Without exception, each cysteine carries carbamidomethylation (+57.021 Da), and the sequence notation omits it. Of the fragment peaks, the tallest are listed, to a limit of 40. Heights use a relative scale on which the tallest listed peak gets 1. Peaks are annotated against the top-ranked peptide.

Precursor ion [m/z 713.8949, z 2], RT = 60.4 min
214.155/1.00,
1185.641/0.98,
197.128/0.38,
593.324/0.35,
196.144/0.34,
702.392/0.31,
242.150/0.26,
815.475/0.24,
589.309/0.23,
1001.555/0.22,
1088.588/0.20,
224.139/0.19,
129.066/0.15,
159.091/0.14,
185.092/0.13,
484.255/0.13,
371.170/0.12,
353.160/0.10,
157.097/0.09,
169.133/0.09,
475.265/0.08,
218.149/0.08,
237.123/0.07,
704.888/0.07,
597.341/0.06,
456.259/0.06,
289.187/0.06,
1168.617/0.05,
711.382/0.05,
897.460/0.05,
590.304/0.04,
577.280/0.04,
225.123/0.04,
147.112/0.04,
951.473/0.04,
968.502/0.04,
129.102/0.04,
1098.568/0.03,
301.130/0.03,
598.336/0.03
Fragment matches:
mz,ion
147.112,y1
218.149,y2
289.187,y3
475.265,y4
589.309,y5
702.392,y6
815.475,y7
1001.555,y8
1088.588,y9
1185.641,y10
593.324,y10²⁺
242.150,b2
129.102,y1-H2O
1168.617,y10-NH3
224.139,b2-H2O
225.123,b2-NH3
214.155,a2
704.888,p-H2O²⁺
157.097,PS-CO internal
185.092,PS internal
301.130,NW internal
353.160,PSW-H2O internal
371.170,PSW internal
484.255,IPSW internal
597.341,PSWLI internal
711.382,PSWLIN internal
159.091,Imm-W
Matches:
* QIPSWLINWAAK (99%)
Chemical formula: C69H103N17O16
Mass error: -1.1 ppm
Matched intensity: 80%
From protein: Phosphatidylcholine transfer protein (PCTP, Q9UKL6)
Residues: 182-193
Neutral mass: 1425.775 Da
Stretches of unproven order: Q1-I2

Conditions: Organism of origin: Homo sapiens. Fragmentation mode: HCD.